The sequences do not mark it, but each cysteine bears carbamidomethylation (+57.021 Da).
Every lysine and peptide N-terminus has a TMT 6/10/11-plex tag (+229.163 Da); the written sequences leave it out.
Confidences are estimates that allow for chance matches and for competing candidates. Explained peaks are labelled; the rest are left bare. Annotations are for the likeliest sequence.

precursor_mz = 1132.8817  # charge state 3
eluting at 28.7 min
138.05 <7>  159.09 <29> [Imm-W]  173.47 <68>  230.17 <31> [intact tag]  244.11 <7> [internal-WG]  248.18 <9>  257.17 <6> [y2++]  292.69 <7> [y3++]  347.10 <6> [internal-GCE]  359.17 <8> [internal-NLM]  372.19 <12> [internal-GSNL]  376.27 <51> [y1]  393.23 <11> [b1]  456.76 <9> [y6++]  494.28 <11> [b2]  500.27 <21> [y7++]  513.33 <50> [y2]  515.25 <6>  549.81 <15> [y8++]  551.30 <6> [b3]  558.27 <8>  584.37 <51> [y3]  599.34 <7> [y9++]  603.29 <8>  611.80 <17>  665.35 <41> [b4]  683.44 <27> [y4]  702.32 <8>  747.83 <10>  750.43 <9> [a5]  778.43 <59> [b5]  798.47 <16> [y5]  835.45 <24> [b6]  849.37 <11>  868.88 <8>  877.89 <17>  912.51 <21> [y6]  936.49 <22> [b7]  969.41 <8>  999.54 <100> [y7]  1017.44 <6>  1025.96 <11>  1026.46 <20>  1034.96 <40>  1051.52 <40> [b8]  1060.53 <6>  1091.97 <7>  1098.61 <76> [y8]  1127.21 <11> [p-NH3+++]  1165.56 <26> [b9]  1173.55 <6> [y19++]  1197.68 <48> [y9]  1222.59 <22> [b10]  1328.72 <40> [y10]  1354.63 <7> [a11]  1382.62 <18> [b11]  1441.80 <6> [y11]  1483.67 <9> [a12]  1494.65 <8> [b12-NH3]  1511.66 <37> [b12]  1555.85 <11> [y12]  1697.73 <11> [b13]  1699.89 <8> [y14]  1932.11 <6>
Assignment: YTGNLGTDNGCEWGSNLMVVSNDVAHK
Match confidence: confident
PTMs: only the fixed ones
Elemental formula: C139[13C]8H228N38[15N]2O48S2
Intensity explained: 79%
Bonds covered: 25 of 26
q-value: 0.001
Observed mass: 3395.623 Da
Termini: one end was not made by the enzyme
Stretches of unproven order: G14-S15

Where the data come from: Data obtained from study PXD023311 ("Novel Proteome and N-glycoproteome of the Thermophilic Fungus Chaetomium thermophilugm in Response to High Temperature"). Sample: Thermochaetoides thermophila. Digestion of the proteins employed trypsin. MS2 spectra: HCD, acquired on Q Exactive Plus.